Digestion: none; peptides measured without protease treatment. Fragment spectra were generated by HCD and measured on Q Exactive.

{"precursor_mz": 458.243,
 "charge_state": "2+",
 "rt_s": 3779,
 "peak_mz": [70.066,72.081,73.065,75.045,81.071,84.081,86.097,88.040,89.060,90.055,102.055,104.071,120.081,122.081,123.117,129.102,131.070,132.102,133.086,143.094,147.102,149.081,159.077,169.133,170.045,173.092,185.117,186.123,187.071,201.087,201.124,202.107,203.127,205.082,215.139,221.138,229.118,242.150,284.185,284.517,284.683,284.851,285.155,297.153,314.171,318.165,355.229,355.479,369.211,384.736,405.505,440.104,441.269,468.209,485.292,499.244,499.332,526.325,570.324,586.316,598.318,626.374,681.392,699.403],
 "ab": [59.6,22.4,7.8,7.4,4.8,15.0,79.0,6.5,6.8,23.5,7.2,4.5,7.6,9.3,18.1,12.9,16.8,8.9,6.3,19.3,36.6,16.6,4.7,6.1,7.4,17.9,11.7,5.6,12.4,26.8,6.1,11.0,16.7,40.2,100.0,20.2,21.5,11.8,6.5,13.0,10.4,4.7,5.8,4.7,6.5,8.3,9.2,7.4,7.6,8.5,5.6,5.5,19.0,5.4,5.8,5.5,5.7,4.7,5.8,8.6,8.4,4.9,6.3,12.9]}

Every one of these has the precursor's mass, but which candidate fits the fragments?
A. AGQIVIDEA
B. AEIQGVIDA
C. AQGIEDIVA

The peptide is AEIQGVIDA (B). Matches among the b and y ions: 1 for A, 6 for B and 2 for C.

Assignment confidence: 0.99
Fragment annotation:
V immonium: 72.081
L/I immonium: 86.097
D immonium: 88.040
y1: 90.055
E immonium: 102.055
a2: 173.092
y2-18: 187.071
b2: 201.087
y2: 205.082
int QGV: 285.155
b3: 314.171
y3: 318.165
a6: 570.324
b6: 598.318